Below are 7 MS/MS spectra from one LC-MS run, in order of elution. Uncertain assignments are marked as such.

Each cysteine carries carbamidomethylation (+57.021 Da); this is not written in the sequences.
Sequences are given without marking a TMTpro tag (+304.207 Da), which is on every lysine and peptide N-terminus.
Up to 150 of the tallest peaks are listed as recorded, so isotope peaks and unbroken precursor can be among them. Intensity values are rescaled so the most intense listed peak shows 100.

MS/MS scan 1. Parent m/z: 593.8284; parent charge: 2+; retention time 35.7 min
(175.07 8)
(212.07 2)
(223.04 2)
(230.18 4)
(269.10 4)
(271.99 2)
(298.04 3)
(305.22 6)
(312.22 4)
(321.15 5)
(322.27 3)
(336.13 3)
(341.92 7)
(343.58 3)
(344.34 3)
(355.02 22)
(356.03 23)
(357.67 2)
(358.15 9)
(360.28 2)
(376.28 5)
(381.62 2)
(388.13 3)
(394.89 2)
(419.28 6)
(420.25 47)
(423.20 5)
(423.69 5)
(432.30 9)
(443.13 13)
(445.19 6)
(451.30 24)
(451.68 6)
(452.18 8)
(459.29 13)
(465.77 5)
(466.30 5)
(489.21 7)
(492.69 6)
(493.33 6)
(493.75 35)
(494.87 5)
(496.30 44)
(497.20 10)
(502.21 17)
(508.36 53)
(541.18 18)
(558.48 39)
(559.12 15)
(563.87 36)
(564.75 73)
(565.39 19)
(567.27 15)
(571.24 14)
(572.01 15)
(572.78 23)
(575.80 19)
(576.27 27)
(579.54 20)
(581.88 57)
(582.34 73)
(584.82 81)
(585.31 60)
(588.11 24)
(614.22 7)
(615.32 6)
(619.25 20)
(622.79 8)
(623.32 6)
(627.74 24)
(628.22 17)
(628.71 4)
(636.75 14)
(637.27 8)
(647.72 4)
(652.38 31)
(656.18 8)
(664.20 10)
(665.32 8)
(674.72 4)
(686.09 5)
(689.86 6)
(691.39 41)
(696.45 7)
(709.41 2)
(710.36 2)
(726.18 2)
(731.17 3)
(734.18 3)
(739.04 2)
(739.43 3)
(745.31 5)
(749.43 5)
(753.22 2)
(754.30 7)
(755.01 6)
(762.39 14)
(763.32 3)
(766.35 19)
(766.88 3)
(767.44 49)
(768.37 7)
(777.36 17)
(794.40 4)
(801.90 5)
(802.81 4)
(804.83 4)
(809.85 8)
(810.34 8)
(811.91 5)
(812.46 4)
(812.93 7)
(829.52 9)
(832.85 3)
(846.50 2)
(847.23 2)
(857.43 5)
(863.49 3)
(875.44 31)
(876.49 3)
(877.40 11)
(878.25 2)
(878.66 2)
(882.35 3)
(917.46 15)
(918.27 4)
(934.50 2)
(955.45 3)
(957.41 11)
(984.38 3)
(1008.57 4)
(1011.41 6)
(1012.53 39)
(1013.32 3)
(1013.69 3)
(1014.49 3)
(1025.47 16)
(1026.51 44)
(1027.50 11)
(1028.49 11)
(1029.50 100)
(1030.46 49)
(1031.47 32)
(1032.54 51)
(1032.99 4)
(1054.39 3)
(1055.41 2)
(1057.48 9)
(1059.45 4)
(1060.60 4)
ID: DAAEAIHR
Match probability: 75%
Fragment matches: 175.07 [y1], 312.22 [y2], 420.25 [b1], 496.30 [y4], 497.20 [y4 iso1], 584.82 [p-H2O^2], 691.39 [b4], 696.45 [y6], 749.43 [y7-H2O], 762.39 [b5], 763.32 [b5 iso1], 767.44 [y7], 768.37 [y7 iso1], 857.43 [b6-H2O], 875.44 [b6], 876.49 [b6 iso1], 1012.53 [b7]

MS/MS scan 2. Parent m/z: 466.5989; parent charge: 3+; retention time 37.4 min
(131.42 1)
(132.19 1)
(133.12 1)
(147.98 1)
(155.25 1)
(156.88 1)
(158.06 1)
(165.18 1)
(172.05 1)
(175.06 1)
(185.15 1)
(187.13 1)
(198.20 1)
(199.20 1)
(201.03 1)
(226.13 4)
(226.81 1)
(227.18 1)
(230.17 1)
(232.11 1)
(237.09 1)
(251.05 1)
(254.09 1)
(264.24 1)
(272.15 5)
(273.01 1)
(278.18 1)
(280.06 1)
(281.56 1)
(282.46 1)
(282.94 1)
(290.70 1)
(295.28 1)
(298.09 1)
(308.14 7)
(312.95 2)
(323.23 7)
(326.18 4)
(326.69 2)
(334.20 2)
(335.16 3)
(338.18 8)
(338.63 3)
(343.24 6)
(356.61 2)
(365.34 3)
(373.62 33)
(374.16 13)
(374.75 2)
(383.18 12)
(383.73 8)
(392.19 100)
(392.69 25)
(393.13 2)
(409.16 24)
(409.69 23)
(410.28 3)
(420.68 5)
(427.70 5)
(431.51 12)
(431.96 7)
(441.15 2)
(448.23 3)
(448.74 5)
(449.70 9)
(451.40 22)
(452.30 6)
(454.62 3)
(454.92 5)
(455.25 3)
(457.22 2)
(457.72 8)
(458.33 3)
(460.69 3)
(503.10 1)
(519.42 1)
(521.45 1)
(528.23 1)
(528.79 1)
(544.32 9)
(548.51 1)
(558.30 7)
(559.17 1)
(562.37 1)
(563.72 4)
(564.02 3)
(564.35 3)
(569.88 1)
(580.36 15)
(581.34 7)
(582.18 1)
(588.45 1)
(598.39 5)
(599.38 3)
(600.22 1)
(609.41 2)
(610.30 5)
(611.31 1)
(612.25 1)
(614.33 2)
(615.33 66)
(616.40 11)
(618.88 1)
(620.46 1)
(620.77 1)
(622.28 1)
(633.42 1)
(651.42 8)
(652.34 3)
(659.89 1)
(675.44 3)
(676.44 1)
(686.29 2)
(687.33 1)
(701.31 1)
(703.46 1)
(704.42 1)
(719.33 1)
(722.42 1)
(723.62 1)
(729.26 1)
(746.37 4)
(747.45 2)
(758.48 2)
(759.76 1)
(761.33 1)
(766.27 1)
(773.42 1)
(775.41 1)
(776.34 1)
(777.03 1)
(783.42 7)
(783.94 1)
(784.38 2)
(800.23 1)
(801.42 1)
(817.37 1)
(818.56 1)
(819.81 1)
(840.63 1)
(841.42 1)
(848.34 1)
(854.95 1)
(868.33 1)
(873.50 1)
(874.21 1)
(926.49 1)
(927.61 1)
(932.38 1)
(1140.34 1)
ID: AAPAPGAASAPGR
Match probability: 55%
Fragment matches: 383.18 [y4-NH3 or y9-H2O^2], 392.19 [y9^2], 427.70 [y10^2], 544.32 [b3], 558.30 [y6], 559.17 [y6 iso1], 615.33 [b4], 616.40 [b4 iso1], 686.29 [y8], 687.33 [y8 iso1], 783.42 [y9]

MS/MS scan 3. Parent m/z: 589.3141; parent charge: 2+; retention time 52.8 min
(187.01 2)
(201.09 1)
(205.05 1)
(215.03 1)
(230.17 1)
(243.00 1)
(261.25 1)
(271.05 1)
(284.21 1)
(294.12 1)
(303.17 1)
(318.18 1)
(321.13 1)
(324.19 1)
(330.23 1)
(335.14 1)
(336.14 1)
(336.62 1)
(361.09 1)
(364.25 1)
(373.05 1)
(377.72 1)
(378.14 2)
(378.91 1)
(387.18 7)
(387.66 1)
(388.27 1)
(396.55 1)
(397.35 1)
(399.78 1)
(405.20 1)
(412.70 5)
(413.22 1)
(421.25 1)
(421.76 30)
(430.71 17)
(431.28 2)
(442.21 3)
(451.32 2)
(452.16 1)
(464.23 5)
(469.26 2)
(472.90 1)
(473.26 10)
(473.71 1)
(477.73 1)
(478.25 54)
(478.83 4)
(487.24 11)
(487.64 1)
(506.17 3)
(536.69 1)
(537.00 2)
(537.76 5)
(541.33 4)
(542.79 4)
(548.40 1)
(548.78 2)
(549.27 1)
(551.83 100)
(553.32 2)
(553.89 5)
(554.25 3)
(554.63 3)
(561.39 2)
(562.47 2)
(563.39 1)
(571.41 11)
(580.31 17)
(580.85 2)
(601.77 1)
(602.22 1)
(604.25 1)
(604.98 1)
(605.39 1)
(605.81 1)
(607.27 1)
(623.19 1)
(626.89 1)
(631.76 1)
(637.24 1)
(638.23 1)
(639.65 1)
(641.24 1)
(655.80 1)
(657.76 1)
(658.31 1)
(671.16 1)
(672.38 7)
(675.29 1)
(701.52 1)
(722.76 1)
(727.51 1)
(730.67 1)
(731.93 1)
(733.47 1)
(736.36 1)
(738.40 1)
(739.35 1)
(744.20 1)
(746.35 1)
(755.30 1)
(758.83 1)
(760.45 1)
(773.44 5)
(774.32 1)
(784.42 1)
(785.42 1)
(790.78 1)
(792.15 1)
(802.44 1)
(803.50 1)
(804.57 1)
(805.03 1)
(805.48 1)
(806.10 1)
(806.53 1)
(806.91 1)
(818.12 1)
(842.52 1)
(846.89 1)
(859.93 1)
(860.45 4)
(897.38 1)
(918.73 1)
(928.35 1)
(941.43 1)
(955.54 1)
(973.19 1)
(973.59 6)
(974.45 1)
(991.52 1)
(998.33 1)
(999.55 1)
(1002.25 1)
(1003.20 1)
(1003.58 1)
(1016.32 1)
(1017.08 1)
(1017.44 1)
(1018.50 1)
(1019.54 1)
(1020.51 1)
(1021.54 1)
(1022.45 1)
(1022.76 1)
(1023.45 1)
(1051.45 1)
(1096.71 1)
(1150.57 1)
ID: HVMTSIEG
Match probability: 90%
Fragment matches: 387.18 [y4-H2O], 421.76 [b5-H2O^2], 430.71 [b5^2], 442.21 [b1], 478.25 [b6-H2O^2], 487.24 [b6^2], 506.17 [y5], 541.33 [b2], 551.83 [b7^2], 580.31 [p-H2O^2], 672.38 [b3], 773.44 [b4], 774.32 [b4 iso1], 860.45 [b5], 973.59 [b6], 974.45 [b6 iso1]

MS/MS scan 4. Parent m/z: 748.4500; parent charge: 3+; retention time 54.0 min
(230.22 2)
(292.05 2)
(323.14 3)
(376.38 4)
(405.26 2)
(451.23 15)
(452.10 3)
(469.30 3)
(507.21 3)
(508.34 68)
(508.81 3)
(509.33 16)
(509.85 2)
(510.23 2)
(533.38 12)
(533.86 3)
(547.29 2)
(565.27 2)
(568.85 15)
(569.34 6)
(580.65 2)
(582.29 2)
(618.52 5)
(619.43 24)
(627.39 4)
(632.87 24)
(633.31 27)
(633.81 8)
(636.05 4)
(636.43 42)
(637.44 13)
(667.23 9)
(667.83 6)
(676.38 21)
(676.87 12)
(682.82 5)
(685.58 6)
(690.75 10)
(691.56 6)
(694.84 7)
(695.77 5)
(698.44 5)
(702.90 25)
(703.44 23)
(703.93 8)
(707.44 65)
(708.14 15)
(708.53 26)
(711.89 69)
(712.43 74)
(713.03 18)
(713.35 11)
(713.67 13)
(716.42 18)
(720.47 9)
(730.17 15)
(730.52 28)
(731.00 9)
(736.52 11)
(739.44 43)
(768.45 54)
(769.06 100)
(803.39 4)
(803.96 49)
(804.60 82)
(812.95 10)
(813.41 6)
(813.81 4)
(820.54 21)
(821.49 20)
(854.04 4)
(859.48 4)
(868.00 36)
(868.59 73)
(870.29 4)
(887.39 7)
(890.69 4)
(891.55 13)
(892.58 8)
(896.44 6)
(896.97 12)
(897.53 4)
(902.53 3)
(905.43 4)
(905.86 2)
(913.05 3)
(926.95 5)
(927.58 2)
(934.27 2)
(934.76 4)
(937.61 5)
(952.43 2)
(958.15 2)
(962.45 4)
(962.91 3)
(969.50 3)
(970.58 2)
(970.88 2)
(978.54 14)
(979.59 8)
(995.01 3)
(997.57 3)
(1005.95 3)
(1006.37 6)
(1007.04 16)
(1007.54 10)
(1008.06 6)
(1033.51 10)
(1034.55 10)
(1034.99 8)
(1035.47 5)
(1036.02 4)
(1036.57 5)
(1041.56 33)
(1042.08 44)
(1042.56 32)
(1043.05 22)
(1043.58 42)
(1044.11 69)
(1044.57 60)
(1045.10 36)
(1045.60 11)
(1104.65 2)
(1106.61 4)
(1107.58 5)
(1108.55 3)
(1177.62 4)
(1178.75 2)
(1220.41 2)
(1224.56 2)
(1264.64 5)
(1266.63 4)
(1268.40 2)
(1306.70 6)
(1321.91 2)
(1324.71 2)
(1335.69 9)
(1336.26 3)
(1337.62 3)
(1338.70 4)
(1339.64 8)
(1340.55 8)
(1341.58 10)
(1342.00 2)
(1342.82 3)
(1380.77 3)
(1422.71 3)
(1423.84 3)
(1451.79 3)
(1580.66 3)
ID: no reliable match

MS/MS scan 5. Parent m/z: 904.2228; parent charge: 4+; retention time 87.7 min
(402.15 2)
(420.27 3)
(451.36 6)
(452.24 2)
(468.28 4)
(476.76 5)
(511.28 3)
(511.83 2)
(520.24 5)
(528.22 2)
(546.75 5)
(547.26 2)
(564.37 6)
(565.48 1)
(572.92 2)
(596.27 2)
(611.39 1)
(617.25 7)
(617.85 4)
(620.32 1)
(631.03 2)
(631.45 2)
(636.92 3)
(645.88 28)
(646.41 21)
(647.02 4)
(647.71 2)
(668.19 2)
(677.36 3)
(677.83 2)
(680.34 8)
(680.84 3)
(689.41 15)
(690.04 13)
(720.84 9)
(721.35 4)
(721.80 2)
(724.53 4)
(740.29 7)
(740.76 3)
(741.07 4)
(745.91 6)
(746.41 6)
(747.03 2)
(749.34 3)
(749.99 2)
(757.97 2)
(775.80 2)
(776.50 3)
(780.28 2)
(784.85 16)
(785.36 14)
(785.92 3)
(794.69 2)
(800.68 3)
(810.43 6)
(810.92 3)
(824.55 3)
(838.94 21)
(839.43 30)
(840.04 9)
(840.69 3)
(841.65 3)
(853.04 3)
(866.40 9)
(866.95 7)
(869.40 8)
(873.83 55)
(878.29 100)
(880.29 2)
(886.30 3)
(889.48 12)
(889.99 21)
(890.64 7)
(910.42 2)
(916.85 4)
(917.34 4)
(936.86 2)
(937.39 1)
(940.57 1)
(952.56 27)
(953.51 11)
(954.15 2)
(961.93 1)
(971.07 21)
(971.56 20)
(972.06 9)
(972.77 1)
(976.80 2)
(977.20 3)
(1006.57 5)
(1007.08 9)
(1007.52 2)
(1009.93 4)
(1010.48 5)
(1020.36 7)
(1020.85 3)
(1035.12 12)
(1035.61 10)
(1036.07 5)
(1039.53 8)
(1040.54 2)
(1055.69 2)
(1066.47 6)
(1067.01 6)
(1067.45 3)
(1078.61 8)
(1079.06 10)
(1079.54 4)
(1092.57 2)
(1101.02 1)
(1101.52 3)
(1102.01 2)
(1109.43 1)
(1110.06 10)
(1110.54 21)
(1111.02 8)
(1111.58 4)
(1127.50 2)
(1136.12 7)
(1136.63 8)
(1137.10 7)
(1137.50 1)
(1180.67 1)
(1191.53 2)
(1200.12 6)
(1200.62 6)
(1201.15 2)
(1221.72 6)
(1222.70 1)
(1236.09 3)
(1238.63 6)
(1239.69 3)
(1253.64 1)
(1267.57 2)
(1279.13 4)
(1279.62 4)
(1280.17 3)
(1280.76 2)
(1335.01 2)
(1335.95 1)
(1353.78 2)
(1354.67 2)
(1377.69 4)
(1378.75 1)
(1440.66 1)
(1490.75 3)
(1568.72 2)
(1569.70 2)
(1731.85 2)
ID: no reliable match

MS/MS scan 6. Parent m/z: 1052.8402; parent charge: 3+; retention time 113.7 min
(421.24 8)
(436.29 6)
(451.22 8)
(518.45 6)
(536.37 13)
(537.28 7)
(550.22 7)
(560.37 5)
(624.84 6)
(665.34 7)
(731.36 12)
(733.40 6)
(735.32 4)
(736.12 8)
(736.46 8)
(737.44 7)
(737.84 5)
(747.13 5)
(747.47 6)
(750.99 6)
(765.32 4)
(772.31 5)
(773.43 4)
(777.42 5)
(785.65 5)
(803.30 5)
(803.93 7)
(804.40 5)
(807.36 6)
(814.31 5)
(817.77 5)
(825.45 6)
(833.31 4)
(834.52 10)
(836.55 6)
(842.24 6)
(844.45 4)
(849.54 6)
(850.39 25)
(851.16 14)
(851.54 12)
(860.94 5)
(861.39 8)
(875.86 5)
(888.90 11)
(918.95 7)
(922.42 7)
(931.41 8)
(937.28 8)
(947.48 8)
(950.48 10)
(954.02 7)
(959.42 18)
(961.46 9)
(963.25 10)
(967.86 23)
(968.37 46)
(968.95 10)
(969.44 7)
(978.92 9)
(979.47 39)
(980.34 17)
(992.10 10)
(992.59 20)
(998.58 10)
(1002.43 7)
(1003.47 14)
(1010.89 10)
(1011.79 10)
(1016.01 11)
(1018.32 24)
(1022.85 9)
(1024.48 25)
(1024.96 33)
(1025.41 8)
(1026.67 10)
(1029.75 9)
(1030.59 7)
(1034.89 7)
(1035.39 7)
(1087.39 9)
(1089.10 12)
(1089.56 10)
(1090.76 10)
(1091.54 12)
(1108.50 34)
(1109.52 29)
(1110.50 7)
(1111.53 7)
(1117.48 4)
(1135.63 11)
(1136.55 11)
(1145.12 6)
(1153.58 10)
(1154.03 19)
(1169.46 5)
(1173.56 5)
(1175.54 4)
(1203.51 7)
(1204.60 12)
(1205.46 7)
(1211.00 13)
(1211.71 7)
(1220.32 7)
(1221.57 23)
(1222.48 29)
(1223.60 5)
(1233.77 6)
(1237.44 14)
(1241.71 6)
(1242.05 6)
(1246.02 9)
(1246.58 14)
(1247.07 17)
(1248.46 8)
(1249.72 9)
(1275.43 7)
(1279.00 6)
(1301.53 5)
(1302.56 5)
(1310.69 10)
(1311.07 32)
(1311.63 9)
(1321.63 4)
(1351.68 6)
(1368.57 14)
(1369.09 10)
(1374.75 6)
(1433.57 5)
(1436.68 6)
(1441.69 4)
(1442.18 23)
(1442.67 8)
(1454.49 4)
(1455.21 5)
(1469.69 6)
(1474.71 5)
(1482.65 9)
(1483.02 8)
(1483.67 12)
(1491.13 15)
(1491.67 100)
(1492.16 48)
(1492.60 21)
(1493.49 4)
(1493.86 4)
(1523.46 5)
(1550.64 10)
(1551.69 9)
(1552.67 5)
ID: not identified

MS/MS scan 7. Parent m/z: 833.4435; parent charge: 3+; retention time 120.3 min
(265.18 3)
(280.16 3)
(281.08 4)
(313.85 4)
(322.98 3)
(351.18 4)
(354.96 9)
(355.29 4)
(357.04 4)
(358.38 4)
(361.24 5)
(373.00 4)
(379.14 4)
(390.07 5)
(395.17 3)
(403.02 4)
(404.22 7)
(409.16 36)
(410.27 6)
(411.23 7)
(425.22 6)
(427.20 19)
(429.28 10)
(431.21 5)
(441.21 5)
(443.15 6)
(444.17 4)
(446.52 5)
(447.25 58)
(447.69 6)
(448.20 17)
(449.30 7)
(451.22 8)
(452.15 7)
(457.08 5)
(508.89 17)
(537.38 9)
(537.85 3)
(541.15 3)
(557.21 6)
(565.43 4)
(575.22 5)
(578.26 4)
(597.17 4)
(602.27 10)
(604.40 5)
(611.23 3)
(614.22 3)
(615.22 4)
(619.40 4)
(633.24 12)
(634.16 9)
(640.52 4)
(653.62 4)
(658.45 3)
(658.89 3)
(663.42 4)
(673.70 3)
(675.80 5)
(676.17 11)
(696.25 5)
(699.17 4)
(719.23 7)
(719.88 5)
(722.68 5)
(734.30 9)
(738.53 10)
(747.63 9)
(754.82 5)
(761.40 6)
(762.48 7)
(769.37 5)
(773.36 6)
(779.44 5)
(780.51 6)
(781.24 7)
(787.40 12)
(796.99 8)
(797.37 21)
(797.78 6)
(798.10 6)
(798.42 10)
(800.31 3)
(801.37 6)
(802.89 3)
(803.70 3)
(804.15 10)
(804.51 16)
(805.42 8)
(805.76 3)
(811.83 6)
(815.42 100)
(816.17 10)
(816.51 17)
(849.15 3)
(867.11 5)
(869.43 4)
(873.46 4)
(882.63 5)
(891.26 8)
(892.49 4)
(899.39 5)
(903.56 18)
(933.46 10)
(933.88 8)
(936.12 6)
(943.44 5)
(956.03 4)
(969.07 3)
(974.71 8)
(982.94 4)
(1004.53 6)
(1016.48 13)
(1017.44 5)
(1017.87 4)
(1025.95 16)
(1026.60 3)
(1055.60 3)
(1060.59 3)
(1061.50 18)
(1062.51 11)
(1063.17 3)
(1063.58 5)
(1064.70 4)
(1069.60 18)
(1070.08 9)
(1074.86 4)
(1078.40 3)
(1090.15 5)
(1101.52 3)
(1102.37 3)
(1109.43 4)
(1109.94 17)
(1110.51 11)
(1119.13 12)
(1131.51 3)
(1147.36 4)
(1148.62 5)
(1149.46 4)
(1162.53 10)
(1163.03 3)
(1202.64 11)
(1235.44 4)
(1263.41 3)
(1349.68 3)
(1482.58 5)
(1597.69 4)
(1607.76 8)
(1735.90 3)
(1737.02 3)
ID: no reliable match

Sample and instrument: This one is from Streptomyces formicae. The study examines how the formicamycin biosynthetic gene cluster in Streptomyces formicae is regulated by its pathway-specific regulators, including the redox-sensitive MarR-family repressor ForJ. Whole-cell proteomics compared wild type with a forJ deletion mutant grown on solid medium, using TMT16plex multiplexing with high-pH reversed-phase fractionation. Enzymatic digestion was performed using trypsin. Spectra were recorded on Orbitrap Eclipse using CID fragmentation. Fragment tolerance: 0.5 m/z.